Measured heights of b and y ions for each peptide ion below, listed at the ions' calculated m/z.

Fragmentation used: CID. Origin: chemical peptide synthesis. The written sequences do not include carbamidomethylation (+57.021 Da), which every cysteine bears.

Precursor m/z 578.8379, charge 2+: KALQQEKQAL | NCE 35
BEGIN PEAKS
1028.573 400 = y9
957.536 260 = y8
844.452 170 = y7
826.478 100 = b7
716.394 180 = y6
698.383 130 = b6
588.335 70 = y5
569.341 1000 = b5
514.790 350 = y9++
513.291 10 = b9++
479.272 40 = y8++
477.772 30 = b8++
459.293 130 = y4
441.282 90 = b4
413.743 70 = b7++
349.695 20 = b6++
331.198 60 = y3
313.223 70 = b3
285.174 20 = b5++
200.139 70 = b2
END PEAKS

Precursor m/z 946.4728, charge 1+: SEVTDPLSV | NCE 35
BEGIN PEAKS
829.394 1000 = b8
742.362 720 = b7
730.398 130 = y7
631.330 140 = y6
629.278 30 = b6
532.225 70 = b5
530.282 110 = y5
415.255 700 = y4
316.150 30 = b3
END PEAKS

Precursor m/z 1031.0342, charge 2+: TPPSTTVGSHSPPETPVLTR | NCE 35
BEGIN PEAKS
1862.961 60 = y18
1785.902 10 = b18
1765.908 50 = y17
1672.818 10 = b17
1577.828 30 = y15
1476.697 110 = b15
1377.712 280 = y13
1375.649 70 = b14
1320.691 100 = y12
1233.659 160 = y11
1149.553 20 = b12
1096.600 320 = y10
1052.501 300 = b11
1009.568 1000 = y9
980.510 190 = y19++
965.469 160 = b10
931.984 300 = y18++
912.515 60 = y8
883.458 20 = y17++
839.942 20 = y16++
836.912 10 = b17++
828.410 10 = b9
815.462 20 = y7
789.418 20 = y15++
787.378 10 = b16++
741.378 20 = b8
738.852 20 = b15++
686.420 130 = y6
684.356 50 = b7
585.288 120 = b6
548.803 20 = y10++
389.251 20 = y3
END PEAKS

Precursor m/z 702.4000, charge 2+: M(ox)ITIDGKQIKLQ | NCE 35
BEGIN PEAKS
1257.724 86 = b11
1256.757 138 = y11
1144.639 207 = b10
1143.673 172 = y10
1042.625 103 = y9
1016.544 310 = b9
929.541 345 = y8
903.460 86 = b8
814.515 362 = y7
775.402 34 = b7
757.493 34 = y6
647.307 52 = b6
629.398 1000 = y5
628.882 172 = y11++
590.285 207 = b5
572.340 414 = y10++
521.816 52 = y9++
501.340 69 = y4
475.258 52 = b4
407.761 34 = y7++
388.255 121 = y3
362.174 155 = b3
261.127 224 = b2
260.160 69 = y2
END PEAKS

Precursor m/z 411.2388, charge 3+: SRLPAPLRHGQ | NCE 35
BEGIN PEAKS
735.451 10 = b7
707.395 260 = y6
610.342 120 = y5
543.320 640 = b10++
525.314 640 = b5
514.809 460 = b9++
497.258 220 = y4
494.788 100 = y9++
446.280 350 = b8++
438.246 60 = y8++
389.720 60 = y7++
368.229 90 = b7++
357.224 280 = b3
354.201 1000 = y6++
341.157 80 = y3
311.687 130 = b6++
305.675 10 = y5++
263.161 220 = b5++
249.133 110 = y4++
244.140 40 = b2
227.642 110 = b4++
204.098 60 = y2
171.082 20 = y3++
147.076 80 = y1
END PEAKS

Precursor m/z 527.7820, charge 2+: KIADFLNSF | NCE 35
BEGIN PEAKS
889.478 880 = b8
813.378 110 = y7
802.446 910 = b7
742.341 270 = y6
688.403 1000 = b6
627.314 290 = y5
575.319 550 = b5
480.245 320 = y4
445.243 650 = b8++
428.250 430 = b4
401.727 40 = b7++
367.161 410 = y3
313.223 280 = b3
253.118 570 = y2
242.186 80 = b2
166.086 320 = y1
END PEAKS

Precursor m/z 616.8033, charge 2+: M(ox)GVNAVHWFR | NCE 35
BEGIN PEAKS
1085.564 235 = y9
1058.488 147 = b9
1028.542 59 = y8
929.474 794 = y7
911.419 235 = b8
815.431 294 = y6
744.394 441 = y5
725.340 294 = b7
645.326 1000 = y4
588.281 412 = b6
543.286 147 = y9++
529.747 88 = b9++
514.775 235 = y8++
508.267 706 = y3
489.213 235 = b5
465.241 177 = y7++
456.213 118 = b8++
418.175 118 = b4
408.219 59 = y6++
372.701 59 = y5++
363.174 265 = b7++
322.187 235 = y2
304.133 235 = b3
205.064 88 = b2
END PEAKS